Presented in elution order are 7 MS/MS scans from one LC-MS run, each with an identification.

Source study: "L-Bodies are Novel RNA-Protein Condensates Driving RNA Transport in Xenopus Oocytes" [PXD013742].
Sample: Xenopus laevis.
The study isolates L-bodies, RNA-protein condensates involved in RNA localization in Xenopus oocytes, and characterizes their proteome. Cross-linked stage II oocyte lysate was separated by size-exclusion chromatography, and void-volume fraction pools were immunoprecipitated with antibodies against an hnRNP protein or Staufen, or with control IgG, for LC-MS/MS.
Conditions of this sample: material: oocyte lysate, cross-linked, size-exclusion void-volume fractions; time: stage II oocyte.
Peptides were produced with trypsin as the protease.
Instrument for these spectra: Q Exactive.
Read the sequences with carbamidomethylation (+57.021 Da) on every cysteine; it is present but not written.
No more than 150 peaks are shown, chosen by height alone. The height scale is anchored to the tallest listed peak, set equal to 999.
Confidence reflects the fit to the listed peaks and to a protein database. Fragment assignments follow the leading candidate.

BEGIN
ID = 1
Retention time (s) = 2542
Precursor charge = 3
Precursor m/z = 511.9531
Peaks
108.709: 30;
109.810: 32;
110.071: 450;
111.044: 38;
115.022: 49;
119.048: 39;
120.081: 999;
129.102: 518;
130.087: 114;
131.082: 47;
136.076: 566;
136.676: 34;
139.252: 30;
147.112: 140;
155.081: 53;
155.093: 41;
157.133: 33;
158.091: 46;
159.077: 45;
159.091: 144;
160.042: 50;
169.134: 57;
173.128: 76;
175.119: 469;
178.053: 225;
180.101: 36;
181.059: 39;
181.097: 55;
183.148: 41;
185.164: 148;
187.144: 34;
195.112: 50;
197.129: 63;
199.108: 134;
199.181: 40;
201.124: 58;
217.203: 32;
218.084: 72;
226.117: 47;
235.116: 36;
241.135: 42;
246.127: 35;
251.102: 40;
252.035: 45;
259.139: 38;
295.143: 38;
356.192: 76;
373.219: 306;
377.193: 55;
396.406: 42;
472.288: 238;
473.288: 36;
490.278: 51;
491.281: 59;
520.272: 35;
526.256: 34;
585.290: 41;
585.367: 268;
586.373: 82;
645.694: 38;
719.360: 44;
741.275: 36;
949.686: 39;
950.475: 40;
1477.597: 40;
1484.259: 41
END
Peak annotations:
immonium Y: 136.076
y1-NH3: 158.091
y1: 175.119
b2-H2O: 226.117
y2-NH3: 259.139
y3-NH3: 356.192
y3: 373.219
y4: 472.288
y4+i: 473.288
b4: 520.272
y5: 585.367
y5+i: 586.373
b6: 719.360
Peptide call: KDYIQAMVIVPTR
Certainty: 99%

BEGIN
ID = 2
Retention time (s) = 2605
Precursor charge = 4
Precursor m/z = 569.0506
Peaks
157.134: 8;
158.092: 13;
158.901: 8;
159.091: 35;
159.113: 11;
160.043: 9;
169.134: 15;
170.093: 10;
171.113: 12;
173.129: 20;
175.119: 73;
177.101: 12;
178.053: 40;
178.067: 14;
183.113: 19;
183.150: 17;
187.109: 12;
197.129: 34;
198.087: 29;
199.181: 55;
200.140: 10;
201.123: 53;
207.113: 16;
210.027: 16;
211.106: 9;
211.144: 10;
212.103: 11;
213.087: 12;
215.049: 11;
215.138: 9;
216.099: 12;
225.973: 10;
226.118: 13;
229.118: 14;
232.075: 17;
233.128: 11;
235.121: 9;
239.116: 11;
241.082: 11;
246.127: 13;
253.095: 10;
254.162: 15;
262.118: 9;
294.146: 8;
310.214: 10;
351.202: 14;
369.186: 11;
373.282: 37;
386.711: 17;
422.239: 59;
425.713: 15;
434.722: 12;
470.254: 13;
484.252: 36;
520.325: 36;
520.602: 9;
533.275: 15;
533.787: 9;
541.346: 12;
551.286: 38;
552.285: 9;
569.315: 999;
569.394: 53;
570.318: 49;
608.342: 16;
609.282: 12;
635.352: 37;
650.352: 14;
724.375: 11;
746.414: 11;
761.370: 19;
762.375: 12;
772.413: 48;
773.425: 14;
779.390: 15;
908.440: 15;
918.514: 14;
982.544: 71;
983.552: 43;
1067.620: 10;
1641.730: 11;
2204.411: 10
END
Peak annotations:
b4-NH3²⁺: 235.121
y3: 351.202
y4: 422.239
b8-H2O²⁺: 425.713
b8²⁺: 434.722
b9²⁺: 484.252
y5-H2O: 533.275
b10²⁺: 533.787
y5: 551.286
y5+i: 552.285
y6: 650.352
b6: 724.375
y7-H2O: 761.370
y7-H2O+i: 762.375
y7: 779.390
y8: 908.440
Peptide call: LRESTHSGVVLSVEEVEAGFK
Certainty: 99%

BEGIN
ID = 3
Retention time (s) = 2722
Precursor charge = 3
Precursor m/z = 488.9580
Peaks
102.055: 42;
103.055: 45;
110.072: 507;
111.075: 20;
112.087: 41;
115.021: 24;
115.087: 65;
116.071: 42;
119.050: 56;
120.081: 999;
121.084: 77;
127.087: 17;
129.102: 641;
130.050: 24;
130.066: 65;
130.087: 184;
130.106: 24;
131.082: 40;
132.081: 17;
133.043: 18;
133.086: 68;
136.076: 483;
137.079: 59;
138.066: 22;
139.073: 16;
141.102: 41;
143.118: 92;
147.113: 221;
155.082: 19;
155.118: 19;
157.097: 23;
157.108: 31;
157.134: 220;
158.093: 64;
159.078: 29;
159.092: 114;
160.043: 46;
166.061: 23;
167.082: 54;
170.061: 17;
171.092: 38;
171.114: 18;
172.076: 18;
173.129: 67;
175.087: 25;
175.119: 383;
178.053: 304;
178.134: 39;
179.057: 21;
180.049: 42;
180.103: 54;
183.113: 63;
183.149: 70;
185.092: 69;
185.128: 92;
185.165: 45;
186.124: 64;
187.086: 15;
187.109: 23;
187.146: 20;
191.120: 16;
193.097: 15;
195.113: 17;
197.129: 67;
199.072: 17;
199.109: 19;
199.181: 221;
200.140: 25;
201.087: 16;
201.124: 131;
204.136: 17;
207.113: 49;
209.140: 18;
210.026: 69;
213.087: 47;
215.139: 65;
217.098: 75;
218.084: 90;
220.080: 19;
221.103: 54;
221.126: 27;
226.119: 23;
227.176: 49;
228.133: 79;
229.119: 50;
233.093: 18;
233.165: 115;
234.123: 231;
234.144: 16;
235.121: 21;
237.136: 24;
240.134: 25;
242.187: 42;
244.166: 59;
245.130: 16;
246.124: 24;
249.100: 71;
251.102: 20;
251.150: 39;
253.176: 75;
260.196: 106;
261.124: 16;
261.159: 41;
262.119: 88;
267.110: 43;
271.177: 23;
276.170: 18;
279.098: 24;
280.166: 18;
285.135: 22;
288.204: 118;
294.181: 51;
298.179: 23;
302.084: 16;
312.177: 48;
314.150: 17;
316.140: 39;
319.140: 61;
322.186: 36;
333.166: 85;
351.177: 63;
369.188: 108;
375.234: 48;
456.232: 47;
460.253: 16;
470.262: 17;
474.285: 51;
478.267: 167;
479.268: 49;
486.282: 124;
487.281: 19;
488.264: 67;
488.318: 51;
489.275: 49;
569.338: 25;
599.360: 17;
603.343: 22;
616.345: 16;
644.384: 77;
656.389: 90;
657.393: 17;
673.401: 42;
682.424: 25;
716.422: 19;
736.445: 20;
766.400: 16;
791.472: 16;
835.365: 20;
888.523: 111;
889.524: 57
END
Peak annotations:
immonium H: 110.072
immonium H+i: 111.075
immonium F: 120.081
immonium F+i: 121.084
y1-H2O: 129.102
y1-NH3: 130.087
y1: 147.113
a2: 199.181
b2: 227.176
y2-H2O: 276.170
int PSL-H2O: 280.166
y2: 294.181
int PSL: 298.179
int NVH: 351.177
y4-H2O: 460.253
y4: 478.267
y4+i: 479.268
b6-H2O: 656.389
b6-H2O+i: 657.393
y7: 791.472
y8: 888.523
y8+i: 889.524
Peptide call: ILNVHPSLLPSFK
Certainty: 90%

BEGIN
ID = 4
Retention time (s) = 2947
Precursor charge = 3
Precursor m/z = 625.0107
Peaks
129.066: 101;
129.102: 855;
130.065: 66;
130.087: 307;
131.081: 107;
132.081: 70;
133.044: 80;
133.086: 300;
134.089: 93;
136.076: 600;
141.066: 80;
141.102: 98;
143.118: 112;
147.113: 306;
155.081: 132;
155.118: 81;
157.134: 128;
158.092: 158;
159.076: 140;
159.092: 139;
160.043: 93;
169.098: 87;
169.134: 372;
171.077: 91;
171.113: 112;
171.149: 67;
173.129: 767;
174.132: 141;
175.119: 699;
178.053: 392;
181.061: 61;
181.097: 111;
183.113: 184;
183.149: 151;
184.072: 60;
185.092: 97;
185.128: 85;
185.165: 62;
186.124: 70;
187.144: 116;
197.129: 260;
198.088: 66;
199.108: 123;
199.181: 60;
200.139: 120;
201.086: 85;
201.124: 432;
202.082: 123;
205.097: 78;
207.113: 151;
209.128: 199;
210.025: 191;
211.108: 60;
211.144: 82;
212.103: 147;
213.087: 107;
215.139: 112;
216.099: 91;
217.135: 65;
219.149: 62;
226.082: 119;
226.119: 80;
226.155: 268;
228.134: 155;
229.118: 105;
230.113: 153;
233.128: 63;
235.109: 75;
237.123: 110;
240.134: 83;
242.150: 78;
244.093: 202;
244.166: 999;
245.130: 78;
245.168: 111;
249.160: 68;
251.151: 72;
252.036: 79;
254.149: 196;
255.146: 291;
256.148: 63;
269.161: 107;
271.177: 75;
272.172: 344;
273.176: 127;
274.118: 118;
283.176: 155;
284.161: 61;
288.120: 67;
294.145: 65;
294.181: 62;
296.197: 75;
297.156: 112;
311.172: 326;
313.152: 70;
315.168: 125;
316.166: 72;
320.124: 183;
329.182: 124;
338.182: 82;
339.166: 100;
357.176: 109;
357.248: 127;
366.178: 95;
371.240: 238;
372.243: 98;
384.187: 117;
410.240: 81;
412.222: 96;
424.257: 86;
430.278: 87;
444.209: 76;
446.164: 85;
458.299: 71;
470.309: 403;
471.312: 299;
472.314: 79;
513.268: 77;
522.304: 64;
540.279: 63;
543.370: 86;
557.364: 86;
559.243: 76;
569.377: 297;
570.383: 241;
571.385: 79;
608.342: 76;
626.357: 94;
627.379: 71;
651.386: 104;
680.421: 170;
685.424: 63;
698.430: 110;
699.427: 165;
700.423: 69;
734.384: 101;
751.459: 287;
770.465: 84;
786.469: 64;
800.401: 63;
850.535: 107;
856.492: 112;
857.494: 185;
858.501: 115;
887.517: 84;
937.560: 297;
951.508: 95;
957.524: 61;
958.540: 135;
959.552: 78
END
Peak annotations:
y1-H2O: 129.102
y1-NH3: 130.087
y1: 147.113
y2-H2O: 226.155
y2: 244.166
y2+i: 245.168
b3-H2O: 274.118
y3: 357.248
b5-H2O: 446.164
y4: 458.299
y5: 557.364
b6-H2O: 559.243
y6: 685.424
y7: 786.469
y8: 887.517
Peptide call: GSFGDIGGPVVTTQVTIPK
Certainty: 90%
Probably mixed in: TVNELQNLTSAEVVVPR (3+), giving y1 175.119, b2 201.124, y2 272.172, b3 315.168, y3 371.240, b4 444.209, y4 470.309, y5 569.377, y8 856.492

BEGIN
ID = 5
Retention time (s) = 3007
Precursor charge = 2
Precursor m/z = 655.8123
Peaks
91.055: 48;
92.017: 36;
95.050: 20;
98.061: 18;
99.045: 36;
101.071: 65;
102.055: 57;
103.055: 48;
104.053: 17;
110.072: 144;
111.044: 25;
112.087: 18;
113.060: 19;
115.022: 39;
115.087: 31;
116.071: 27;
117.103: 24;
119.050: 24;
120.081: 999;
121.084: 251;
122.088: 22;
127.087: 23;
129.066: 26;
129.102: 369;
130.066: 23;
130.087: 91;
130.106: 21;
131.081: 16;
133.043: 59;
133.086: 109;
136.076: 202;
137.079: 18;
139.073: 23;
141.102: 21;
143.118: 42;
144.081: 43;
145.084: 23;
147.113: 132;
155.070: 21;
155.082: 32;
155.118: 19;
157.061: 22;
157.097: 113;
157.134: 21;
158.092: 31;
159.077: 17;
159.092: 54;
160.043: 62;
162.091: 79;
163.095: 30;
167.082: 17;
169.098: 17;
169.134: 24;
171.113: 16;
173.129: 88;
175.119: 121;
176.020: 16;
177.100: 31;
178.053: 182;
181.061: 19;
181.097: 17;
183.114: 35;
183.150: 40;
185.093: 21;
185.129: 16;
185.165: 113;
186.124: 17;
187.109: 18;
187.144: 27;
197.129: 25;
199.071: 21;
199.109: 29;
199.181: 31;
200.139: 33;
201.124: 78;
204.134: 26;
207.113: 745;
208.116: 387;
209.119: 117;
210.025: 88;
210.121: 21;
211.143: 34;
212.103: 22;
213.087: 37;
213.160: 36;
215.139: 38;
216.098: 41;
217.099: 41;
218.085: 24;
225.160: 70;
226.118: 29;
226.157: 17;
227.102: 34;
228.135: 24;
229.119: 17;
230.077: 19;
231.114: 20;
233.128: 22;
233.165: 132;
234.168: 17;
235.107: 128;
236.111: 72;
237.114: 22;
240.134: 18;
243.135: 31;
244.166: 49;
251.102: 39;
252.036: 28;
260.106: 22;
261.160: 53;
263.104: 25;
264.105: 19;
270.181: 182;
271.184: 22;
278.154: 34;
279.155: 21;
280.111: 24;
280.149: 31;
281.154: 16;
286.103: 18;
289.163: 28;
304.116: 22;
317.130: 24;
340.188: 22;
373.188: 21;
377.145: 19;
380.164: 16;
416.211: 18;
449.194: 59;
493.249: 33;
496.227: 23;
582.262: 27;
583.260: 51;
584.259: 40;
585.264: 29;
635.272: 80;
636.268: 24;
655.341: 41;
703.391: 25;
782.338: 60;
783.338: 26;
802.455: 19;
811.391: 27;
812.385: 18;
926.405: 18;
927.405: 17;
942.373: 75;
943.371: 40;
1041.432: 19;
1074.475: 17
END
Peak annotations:
immonium R-NH3: 112.087
immonium F: 120.081
immonium F+i: 121.084
immonium F+2i: 122.088
a2: 129.102
a2+i: 130.106
immonium C(cam): 133.043
b2: 157.097
y1-NH3: 158.092
immonium W: 159.092
y1: 175.119
b3: 270.181
b3+i: 271.184
y2: 289.163
int LVC: 373.188
y3: 449.194
y4: 635.272
y5: 782.338
y5+i: 783.338
y6: 942.373
y6+i: 943.371
y7: 1041.432
Peptide call: GVLVCFWCNR
Certainty: 99%

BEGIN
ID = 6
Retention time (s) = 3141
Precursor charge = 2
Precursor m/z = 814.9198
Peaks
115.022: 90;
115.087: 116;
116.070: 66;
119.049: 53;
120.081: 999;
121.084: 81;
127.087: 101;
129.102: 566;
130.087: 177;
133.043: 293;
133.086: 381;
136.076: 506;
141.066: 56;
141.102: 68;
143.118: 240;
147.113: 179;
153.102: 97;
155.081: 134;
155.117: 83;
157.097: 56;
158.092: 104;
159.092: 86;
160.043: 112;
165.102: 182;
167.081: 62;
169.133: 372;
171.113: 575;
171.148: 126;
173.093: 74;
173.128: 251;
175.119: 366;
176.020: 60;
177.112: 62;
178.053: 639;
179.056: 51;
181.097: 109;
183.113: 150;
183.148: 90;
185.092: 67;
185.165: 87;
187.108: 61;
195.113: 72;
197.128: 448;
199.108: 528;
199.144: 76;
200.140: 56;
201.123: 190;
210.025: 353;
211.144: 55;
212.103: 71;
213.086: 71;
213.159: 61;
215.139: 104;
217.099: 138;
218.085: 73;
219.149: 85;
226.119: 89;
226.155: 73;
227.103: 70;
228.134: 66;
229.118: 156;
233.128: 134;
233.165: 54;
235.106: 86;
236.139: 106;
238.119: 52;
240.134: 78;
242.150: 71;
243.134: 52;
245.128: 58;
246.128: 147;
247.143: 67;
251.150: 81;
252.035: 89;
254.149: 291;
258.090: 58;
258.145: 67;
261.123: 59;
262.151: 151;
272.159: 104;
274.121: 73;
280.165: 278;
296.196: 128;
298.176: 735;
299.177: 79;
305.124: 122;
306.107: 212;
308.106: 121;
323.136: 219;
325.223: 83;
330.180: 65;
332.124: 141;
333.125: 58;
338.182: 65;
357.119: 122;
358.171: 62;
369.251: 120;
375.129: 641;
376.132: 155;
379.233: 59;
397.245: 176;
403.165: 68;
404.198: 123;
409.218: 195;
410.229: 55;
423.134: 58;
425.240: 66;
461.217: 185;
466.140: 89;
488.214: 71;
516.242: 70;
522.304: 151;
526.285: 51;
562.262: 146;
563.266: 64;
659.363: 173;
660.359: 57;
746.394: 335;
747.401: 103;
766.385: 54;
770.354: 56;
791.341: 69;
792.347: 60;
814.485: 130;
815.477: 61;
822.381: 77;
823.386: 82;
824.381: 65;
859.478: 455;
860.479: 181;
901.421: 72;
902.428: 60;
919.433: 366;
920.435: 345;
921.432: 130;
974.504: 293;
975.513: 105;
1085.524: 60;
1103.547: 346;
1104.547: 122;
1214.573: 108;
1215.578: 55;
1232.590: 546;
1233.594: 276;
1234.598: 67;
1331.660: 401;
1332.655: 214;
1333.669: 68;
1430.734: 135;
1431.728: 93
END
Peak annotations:
immonium F: 120.081
immonium F+i: 121.084
y1-NH3: 158.092
a2: 171.113
y1: 175.119
b2-H2O: 181.097
b2: 199.108
y2: 262.151
b3-H2O: 280.165
int PVV: 296.196
b3: 298.176
b3+i: 299.177
int LSH: 338.182
a4: 369.251
b4-H2O: 379.233
b4: 397.245
y3: 409.218
int PVVE: 425.240
y4: 522.304
b5: 526.285
y5: 659.363
y6: 746.394
y6+i: 747.401
b7: 770.354
y7: 859.478
y7+i: 860.479
y8: 974.504
y8+i: 975.513
y9: 1103.547
y9+i: 1104.547
y10-H2O: 1214.573
y10-H2O+i: 1215.578
y10: 1232.590
y10+i: 1233.594
y10+2i: 1234.598
y11: 1331.660
y11+i: 1332.655
y11+2i: 1333.669
y12: 1430.734
y12+i: 1431.728
Peptide call: TPVVEEDLSHLFSR
Certainty: 99%

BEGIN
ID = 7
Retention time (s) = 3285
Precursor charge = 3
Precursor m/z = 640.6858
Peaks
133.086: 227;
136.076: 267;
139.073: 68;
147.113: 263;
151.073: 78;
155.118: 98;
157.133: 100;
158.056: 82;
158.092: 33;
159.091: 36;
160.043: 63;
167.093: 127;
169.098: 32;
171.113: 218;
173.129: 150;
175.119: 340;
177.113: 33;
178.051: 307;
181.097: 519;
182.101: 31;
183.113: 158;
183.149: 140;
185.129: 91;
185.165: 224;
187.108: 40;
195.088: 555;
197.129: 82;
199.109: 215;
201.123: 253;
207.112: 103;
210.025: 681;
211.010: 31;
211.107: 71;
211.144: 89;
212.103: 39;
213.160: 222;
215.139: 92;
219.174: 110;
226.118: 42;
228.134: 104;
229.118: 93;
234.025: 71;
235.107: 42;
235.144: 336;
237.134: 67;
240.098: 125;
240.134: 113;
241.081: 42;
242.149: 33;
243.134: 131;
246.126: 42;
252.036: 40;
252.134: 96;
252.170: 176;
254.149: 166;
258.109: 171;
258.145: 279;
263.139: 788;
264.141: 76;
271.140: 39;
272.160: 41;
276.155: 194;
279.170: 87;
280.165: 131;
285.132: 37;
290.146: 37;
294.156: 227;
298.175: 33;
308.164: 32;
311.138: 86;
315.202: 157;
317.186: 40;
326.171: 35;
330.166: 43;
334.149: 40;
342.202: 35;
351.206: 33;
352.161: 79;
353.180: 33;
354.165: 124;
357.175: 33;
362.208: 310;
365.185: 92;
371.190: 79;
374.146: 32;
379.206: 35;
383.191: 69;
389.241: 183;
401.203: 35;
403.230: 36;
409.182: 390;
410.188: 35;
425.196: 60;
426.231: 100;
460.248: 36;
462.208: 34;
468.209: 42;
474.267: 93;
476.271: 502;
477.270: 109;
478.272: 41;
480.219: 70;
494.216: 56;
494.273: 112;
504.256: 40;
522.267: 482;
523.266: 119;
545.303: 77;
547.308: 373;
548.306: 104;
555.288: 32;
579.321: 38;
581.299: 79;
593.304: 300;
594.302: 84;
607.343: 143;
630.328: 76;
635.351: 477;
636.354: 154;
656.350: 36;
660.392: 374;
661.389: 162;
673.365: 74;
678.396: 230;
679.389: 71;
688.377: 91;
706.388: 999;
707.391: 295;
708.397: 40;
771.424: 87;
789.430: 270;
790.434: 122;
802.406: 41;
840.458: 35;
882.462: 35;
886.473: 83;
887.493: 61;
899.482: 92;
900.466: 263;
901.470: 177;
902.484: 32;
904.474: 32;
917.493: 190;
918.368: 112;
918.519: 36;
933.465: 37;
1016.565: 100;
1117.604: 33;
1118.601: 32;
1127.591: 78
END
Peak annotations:
y1: 147.113
a2: 167.093
b2: 195.088
int LAS-H2O: 254.149
y2-H2O: 258.145
int LAS: 272.160
y2: 276.155
int PTV-H2O: 280.165
b3: 294.156
int PTV: 298.175
int SLE: 330.166
int DIL: 342.202
int HVD: 352.161
int QEL-H2O: 353.180
int VQE: 357.175
int QEL: 371.190
y3: 389.241
int ELAS: 401.203
b4: 409.182
b4+i: 410.188
int PTVQ: 426.231
y4: 476.271
y4+i: 477.270
y4+2i: 478.272
a5: 494.273
b5-H2O: 504.256
b5: 522.267
b5+i: 523.266
y5: 547.308
y5+i: 548.306
b6: 635.351
b6+i: 636.354
y6: 660.392
a7: 678.396
b7-H2O: 688.377
b7: 706.388
b7+i: 707.391
b7+2i: 708.397
y7-H2O: 771.424
y7: 789.430
y7+i: 790.434
b9-H2O: 886.473
y8-H2O: 899.482
y8-NH3: 900.466
y8-NH3+i: 901.470
y8: 917.493
y9: 1016.565
y10: 1117.604
y10+i: 1118.601
Peptide call: GHVDILAPTVQELASLEK
Certainty: 99%